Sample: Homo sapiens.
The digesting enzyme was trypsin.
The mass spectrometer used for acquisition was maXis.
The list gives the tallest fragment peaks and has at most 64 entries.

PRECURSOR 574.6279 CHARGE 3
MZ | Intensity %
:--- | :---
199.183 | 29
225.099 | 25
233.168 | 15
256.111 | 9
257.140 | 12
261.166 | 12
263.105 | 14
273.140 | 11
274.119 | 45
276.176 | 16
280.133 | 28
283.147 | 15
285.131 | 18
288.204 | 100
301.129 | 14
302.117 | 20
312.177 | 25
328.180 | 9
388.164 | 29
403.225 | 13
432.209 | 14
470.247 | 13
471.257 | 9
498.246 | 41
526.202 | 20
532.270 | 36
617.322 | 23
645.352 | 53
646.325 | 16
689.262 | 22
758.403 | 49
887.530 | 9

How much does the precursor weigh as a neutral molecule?
Taking the proton mass 1.00728 off the m/z and then multiplying by 3 gives 1720.862 Da.

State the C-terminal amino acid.
Arginine [R].

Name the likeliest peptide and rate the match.
DWSHYFKIIEDLR - 99%

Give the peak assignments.
  225.099 SH internal
  274.119 a2
  288.204 y2
  301.129 HY internal
  302.117 b2
  403.225 y3
  526.202 b4
  532.270 y4
  645.352 y5
  689.262 b5

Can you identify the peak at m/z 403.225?
m/z 403.225 is assigned as y3, that is, the last 3 residues (DLR), charge 1+.

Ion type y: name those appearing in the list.
y2, y3, y4 and y5.